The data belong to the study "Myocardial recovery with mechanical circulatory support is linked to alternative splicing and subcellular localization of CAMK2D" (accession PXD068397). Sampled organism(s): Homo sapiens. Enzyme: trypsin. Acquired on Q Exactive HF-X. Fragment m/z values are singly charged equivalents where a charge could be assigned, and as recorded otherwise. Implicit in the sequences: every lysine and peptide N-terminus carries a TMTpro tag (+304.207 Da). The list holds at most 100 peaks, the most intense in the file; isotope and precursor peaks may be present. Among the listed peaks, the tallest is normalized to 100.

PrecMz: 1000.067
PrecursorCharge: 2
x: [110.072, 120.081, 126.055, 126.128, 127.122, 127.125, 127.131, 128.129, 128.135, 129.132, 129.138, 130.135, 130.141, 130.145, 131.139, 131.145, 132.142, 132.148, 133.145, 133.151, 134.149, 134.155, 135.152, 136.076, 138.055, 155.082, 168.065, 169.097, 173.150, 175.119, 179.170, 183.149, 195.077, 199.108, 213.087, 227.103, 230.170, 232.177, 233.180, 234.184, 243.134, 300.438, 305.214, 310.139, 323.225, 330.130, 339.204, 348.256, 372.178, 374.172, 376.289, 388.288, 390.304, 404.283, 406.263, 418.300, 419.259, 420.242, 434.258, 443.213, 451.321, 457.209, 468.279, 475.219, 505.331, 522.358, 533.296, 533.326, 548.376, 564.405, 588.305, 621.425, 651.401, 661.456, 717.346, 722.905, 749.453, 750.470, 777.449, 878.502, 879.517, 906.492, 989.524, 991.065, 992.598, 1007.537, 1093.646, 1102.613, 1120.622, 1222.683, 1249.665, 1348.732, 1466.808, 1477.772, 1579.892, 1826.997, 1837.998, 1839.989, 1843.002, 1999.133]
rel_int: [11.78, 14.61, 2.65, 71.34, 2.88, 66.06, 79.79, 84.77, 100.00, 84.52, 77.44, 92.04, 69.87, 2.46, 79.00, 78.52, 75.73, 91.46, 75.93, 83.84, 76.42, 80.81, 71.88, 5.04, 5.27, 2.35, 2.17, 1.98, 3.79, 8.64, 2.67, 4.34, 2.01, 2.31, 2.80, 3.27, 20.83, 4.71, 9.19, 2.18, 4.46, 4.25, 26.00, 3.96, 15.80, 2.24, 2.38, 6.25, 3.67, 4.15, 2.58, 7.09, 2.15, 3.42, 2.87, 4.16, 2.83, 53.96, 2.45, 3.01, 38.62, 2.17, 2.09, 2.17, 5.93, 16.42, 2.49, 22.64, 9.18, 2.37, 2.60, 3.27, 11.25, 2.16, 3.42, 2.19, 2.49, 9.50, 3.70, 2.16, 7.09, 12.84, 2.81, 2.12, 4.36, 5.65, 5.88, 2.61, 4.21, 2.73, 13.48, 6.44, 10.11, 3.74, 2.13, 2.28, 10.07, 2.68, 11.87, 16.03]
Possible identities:
* DLPFETLEVEAK (99%)
Modifications: only the fixed ones; Calculated monoisotopic mass: 1998.1171 Da; Matched intensity: 89%; Taxon: Homo sapiens; Residues the ladder does not order: P3-F4
Ions assigned: 451.321 -> y(1) | 522.358 -> y(2) | 651.401 -> y(3) | 750.470 -> y(4) | 879.517 -> y(5) | 992.598 -> y(6) | 1093.646 -> y(7) | 1222.683 -> y(8) | 1466.808 -> y(10) | 1579.892 -> y(11) | 420.242 -> b(1) | 533.326 -> b(2) | 777.449 -> b(4) | 906.492 -> b(5) | 1007.537 -> b(6) | 1120.622 -> b(7) | 1249.665 -> b(8) | 1348.732 -> b(9) | 1477.772 -> b(10) | 989.524 -> b(6)-H2O | 1102.613 -> b(7)-H2O | 505.331 -> a(2) | 749.453 -> a(4) | 991.065 -> precursor-H2O^2 | 1999.133 -> precursor | 243.134 -> internal LE | 374.172 -> internal PFE | 475.219 -> internal PFET | 588.305 -> internal PFETL | 717.346 -> internal PFETLE | 120.081 -> imm(F) | 305.214 -> intact tag | 126.128 -> tag reporter | 127.122 -> tag reporter | 127.125 -> tag reporter | 127.131 -> tag reporter | 128.129 -> tag reporter | 128.135 -> tag reporter | 129.132 -> tag reporter | 129.138 -> tag reporter | 130.135 -> tag reporter | 130.141 -> tag reporter | 130.145 -> tag reporter | 131.139 -> tag reporter | 131.145 -> tag reporter | 132.142 -> tag reporter | 132.148 -> tag reporter | 133.145 -> tag reporter | 133.151 -> tag reporter | 134.149 -> tag reporter | 134.155 -> tag reporter | 135.152 -> tag reporter